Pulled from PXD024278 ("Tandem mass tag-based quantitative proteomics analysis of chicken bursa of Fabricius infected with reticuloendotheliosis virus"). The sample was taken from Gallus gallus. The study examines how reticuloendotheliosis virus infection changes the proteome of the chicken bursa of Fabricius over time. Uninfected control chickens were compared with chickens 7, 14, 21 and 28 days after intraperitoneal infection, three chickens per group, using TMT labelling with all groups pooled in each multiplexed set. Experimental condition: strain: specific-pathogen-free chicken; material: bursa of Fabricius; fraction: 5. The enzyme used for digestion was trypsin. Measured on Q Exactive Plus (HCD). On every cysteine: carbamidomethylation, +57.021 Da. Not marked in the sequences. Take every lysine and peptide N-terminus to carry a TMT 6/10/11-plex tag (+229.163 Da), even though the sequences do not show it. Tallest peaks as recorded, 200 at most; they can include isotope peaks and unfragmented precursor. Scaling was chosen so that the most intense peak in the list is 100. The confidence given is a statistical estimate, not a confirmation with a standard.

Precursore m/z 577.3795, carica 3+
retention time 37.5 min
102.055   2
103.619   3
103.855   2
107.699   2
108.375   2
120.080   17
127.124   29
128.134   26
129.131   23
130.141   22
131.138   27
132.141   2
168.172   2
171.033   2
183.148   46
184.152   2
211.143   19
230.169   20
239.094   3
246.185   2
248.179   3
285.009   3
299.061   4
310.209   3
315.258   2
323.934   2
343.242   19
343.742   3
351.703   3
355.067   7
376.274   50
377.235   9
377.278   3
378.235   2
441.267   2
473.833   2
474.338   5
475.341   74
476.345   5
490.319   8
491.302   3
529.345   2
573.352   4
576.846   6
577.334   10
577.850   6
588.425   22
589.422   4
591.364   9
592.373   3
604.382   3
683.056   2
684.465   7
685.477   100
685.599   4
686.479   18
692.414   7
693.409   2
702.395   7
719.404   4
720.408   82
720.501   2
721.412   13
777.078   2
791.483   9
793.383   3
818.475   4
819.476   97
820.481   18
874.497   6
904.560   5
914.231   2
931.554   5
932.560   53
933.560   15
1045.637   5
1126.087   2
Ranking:
  FLTEVLIPIVK (0.99)
Mods: only the fixed ones
Chemical formula: C79[13C]8H146N14[15N]2O19
Calculated monoisotopic mass: 1729.1159 Da
Precursor error: +0.4 ppm
Explained intensity: 87%
Bond coverage: 10 of 10
Source protein: Mediator of RNA polymerase II transcription subunit 23 (MED23, A0A8V0XRL4)
Organism: Gallus gallus
Neutral mass: 1729.117 Da
Residues whose order the peaks leave open: none
Fragment annotation: y1 = 376.274, y2 = 475.341, y3 = 588.425, y4 = 685.477, y4^2+ = 343.242, b1 = 377.235, b2 = 490.319, b3 = 591.364, b4 = 720.408, b5 = 819.476, b6 = 932.560, b7 = 1045.637, b3-H2O = 573.352, b4-H2O = 702.395, a4 = 692.414, a5 = 791.483, a6 = 904.560, internal-IP-CO = 183.148, internal-IP = 211.143, internal-PIV = 310.209, imm(E) = 102.055, imm(F) = 120.080, cleaved tag = 230.169, tag reporter = 127.124, tag reporter = 128.134, tag reporter = 129.131, tag reporter = 130.141, tag reporter = 131.138, tag reporter iso1 = 132.141, internal-IP-CO iso1 = 184.152, y4^2+ iso1 = 343.742, y1 iso1 = 377.278, b1 iso1 = 378.235, y2 iso1 = 476.345, b3 iso1 = 592.373, y4 iso1 = 686.479, b4 iso1 = 721.412, b5 iso1 = 820.481, b6 iso1 = 933.560